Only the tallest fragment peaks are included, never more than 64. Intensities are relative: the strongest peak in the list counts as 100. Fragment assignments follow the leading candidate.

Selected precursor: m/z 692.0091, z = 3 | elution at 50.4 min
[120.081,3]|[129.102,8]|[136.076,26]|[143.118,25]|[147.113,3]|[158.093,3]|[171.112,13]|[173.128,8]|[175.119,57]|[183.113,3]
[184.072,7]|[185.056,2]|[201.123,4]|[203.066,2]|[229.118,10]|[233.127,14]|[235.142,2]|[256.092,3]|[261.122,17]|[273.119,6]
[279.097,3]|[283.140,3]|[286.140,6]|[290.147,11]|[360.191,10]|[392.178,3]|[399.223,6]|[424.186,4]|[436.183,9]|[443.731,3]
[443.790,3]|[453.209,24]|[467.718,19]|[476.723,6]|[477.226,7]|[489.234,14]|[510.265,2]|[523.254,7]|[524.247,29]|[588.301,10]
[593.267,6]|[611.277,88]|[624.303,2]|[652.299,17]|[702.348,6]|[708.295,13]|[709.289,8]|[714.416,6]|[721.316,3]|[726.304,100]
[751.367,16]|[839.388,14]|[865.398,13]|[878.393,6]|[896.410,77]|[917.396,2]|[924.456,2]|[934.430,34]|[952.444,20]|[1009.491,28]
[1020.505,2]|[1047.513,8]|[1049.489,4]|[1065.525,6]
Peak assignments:
y1 +R: 175.119
y2 +D: 290.147
y3 +Y: 453.209
y4 +A: 524.247
y5 +S: 611.277
y6 +D: 726.304
y7 +I: 839.388
y8 +G: 896.410
y9 +L: 1009.491
b2 +YP: 261.122
b3 +Y: 424.186
b4 +V: 523.254
b5 +E: 652.299
b6 +V: 751.367
b8 +NS: 952.444
b9 +I: 1065.525
y1-NH3: 158.093
y2-NH3: 273.119
y3-NH3: 436.183
y5-H2O: 593.267
y6-H2O: 708.295
y8-H2O: 878.393
b8-H2O: 934.430
b9-H2O: 1047.513
a2: 233.127
a5: 624.303
int(LG-CO): 143.118
int(LG): 171.112
int(SI-CO): 173.128
int(SI-H2O): 183.113
int(DS-H2O): 185.056
int(SI): 201.123
int(DS): 203.066
int(VE): 229.118
int(YD): 279.097
int(GID): 286.140
int(PYV): 360.191
int(YVE): 392.178
int(LGID): 399.223
int(PYVE): 489.234
int(PYVEV): 588.301
int(PYVEVN): 702.348
imm(Y): 136.076
Possible sequences:
- YPYVEVNSILGIDSAYDR (99%)
PTMs: none
Monoisotopic mass: 2073.0055 Da
Bonds covered: 15 of 17
Precursor neutral mass: 2073.005 Da

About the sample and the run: The biological source of the sample is Homo sapiens. Proteins were cut into peptides with trypsin. Precursor fragmentation: HCD.